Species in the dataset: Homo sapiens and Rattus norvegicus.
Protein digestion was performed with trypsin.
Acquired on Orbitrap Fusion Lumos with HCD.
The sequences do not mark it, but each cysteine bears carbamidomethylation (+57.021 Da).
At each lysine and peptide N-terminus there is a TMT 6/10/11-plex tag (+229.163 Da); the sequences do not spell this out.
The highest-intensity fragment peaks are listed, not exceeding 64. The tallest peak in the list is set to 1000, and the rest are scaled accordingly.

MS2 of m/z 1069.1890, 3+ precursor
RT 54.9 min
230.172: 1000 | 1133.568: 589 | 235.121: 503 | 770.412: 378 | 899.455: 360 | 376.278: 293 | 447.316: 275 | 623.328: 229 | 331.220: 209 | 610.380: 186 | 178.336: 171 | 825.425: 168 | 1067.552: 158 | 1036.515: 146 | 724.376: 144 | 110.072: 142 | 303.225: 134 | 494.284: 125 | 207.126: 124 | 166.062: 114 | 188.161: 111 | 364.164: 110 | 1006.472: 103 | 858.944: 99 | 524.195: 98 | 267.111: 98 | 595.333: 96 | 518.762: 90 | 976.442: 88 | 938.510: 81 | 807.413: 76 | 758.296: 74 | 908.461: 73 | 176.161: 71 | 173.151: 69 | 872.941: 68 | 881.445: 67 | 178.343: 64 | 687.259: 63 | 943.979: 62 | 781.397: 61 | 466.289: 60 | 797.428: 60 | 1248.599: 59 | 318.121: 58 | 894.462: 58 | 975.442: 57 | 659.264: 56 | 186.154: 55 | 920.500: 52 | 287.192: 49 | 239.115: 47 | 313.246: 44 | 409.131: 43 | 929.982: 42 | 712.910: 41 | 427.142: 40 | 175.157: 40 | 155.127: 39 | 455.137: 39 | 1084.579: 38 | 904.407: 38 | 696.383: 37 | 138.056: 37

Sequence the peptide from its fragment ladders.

The precursor sits at m/z 1069.1890 with charge 3+, so the neutral mass is 3204.545 Da.

y series | from C-terminus | start H2O + H+ (19.018):
y1 376.278: +357.260 = K(+229.16)
y2 447.316: +71.038 = A
y3 610.380: +163.064 = Y
y4 770.412: +160.032 = C(+57.02)
y5 899.455: +129.043 = E
y6 1036.515: +137.060 = H
y7 1133.568: +97.053 = P
y8 1248.599: +115.031 = D
Going from the last y ion to the whole peptide (MH+): 1956.95 = a gap (residues unknown)

With a proton (1.007) as the starting point, the b ladder from the N-terminus reads:
b1 331.220: +330.213 = T with the terminal +229.16
b2 494.284: +163.064 = Y
b3 623.328: +129.044 = E
b4 724.376: +101.048 = T
b5 825.425: +101.049 = T
b6 938.510: +113.085 = L/I
b7 1067.552: +129.042 = E

Between the cleavages of b 1067.552 and y 1248.599, by the precursor mass: 890.41 = a gap (residues unknown)

Sequence with mass gaps: TYETTLE[gap 890.41]DPHECYAK. I and L are not distinguished.

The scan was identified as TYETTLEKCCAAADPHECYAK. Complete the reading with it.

The gap of 890.41 is K[TMT6plex]C[Carbamidomethyl]C[Carbamidomethyl]AAA, calculated 890.431.
Peptide mass: 3204.550 Da (calculated).

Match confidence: near certain, 99%
Identified fragments:
110.072,H immonium
207.126,PH-28 internal
230.172,intact tag
235.121,PH internal
239.115,HE-28 internal
267.111,HE internal
303.225,a1
331.220,b1
364.164,PHE internal
376.278,y1
409.131,HEC-18 internal
427.142,HEC internal
447.316,y2
466.289,a2
494.284,b2
518.762,y6^2+
524.195,PHEC internal
595.333,a3
610.380,y3
623.328,b3
687.259,PHECY internal
696.383,a4
712.910,b8^2+
724.376,b4
758.296,PHECYA internal
770.412,y4
797.428,a5
807.413,b5-18
825.425,b5
872.941,b10^2+
881.445,y5-18
899.455,y5
908.461,b11^2+
920.500,b6-18
938.510,b6
943.979,b12^2+
1036.515,y6
1067.552,b7
1133.568,y7
1248.599,y8